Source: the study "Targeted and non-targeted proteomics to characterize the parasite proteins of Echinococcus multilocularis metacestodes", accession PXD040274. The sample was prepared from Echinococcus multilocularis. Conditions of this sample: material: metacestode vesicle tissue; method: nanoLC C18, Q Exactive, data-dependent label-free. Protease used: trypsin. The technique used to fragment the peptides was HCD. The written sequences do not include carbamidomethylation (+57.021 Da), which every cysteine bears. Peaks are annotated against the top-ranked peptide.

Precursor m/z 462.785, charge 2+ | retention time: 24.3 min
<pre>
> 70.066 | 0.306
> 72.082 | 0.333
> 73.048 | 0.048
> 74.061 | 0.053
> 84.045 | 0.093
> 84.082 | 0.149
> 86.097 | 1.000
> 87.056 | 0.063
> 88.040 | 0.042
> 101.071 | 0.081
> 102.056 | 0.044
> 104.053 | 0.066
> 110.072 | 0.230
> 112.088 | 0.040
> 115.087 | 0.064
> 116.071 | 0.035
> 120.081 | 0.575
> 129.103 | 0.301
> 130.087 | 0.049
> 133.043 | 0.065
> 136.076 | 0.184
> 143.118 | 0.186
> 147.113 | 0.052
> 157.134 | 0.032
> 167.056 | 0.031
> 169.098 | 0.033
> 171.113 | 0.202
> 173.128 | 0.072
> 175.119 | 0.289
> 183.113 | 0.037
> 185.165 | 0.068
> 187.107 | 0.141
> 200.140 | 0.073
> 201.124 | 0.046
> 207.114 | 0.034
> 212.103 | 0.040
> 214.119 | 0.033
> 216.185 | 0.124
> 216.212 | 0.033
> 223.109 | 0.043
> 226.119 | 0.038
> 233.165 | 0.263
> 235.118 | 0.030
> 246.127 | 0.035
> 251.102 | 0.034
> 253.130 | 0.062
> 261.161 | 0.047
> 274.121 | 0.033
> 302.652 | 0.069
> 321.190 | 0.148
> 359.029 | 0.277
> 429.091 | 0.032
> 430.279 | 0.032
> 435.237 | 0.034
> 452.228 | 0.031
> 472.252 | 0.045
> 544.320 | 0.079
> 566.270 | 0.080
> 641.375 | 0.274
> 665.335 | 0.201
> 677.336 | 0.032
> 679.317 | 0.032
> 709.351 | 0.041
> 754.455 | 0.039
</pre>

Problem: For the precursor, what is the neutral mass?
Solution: 923.555 Da [(m/z − 1.00728) × 2].

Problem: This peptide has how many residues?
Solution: 9 residues in total.

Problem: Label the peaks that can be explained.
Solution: 175.119 y1 +R | 430.279 y4 +AAL | 544.320 y5 +N | 641.375 y6 +P | 321.190 y6^2 | 754.455 y7 +I | 171.113 b2 +AV | 143.118 a2 | 70.066 immonium P | 72.082 immonium V | 86.097 immonium L/I | 87.056 immonium N | 112.088 immonium R-17

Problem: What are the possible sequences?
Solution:
* AVIPNAALR, probability 99%

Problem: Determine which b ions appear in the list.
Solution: b2.

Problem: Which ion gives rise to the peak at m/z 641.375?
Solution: Peak at m/z 641.375, assigned y6: the last 6 residues (PNAALR), charge 1+.